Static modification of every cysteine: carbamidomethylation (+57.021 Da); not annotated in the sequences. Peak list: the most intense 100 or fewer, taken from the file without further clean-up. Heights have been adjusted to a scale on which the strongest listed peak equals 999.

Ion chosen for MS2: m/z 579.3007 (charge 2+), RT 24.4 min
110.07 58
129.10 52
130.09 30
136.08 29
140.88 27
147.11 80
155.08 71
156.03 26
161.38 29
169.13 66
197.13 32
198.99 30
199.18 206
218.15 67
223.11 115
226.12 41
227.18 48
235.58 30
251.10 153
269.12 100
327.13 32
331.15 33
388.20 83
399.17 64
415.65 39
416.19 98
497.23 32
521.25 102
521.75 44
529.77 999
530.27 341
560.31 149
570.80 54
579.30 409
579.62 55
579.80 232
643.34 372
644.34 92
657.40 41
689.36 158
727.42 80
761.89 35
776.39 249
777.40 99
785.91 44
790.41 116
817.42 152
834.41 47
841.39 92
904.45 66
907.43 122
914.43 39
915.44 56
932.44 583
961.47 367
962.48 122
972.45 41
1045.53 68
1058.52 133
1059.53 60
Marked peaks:
| m/z | ion |
|---|---|
| 147.11 | y1+ +K |
| 218.15 | y2+ +A |
| 643.34 | y6+ |
| 790.41 | y7+ +F |
| 904.45 | y8+ +N |
| 961.47 | y9+ +G |
| 1058.52 | y10+ +P |
| 529.77 | y10++ |
| 197.13 | b2+ +VP |
| 841.39 | b8+ |
| 129.10 | y1-H2O+ |
| 130.09 | y1-NH3+ |
| 521.25 | y10-NH3++ |
| 169.13 | a2+ |
| 579.30 | parent++ |
| 155.08 | int. PG |
| 269.12 | int. PGN |
| 327.13 | int. PDN |
| 416.19 | int. PGNF |
| 521.75 | y10-NH3++ M+1 |
| 530.27 | y10++ M+1 |
| 579.80 | parent++ M+1 |
| 644.34 | y6+ M+1 |
| 962.48 | y9+ M+1 |
| 1059.53 | y10+ M+1 |
Suggested sequence: VPGNFPDNVAK
Match probability: 0.99
Mods: none | Molecular formula: C52H80N14O16 | Mass error: -0.7 ppm | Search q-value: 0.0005 | Taxon: Ferrimicrobium acidiphilum | Measured neutral mass: 1156.587 Da | Peptide ends: one end was not made by the enzyme

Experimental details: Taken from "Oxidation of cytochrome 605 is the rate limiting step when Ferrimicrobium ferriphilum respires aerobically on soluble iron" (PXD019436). Material from Ferrimicrobium acidiphilum DSM 19497 was analysed. The sample: strain: DSM 19497; material: cells. Proteolytic enzyme: trypsin. Fragmentation was carried out by HCD, with Orbitrap Fusion as the instrument.